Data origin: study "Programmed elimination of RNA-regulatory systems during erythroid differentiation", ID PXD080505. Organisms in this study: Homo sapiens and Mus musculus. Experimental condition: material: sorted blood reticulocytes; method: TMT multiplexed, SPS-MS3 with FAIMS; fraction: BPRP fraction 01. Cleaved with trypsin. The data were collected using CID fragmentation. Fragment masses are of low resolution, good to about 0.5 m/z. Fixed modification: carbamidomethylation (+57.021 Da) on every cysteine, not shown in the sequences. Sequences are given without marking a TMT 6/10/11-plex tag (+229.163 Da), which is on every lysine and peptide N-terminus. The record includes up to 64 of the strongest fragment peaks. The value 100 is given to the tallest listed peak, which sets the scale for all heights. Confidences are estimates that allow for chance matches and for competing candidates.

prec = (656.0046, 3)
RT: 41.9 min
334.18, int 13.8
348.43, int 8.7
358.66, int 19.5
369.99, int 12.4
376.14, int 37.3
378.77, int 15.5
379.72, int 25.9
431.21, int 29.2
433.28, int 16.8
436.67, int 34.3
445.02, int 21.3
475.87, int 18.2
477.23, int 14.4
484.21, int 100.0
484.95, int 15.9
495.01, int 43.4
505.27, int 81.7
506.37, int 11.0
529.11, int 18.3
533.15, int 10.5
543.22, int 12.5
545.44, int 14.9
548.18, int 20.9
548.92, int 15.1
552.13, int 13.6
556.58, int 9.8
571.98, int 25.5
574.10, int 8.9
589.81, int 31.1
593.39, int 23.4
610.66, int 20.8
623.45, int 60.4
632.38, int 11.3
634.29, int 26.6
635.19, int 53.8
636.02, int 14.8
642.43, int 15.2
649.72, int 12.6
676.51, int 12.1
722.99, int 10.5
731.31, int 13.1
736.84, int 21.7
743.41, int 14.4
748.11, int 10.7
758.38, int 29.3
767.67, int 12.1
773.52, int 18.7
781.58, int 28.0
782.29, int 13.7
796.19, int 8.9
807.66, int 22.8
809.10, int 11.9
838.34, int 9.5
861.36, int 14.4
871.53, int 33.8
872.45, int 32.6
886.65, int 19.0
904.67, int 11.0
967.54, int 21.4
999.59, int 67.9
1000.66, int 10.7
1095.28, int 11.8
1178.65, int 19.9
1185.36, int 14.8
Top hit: DVNEAIQWM(ox)EEK
Est. probability: 99%
Modifications: oxidation on M9 | Chemical formula: C80[13C]8H138N18[15N]2O28S | Theoretical neutral mass: 1964.9919 Da | Precursor error: +0.0 ppm | Explained intensity: 38% | Neutral mass: 1964.992 Da | Order taken from the database: D1-A5
Identified fragments:
mz,ion
376.14,y1
436.67,b6 2+
484.21,y5 2+
505.27,y2
506.37,y2 iso1
548.18,y6 2+
593.39,b8 2+
634.29,y3
731.31,b10 2+
758.38,b5
781.58,y4
796.19,b11 2+
871.53,b6
967.54,y5
999.59,b7
1000.66,b7 iso1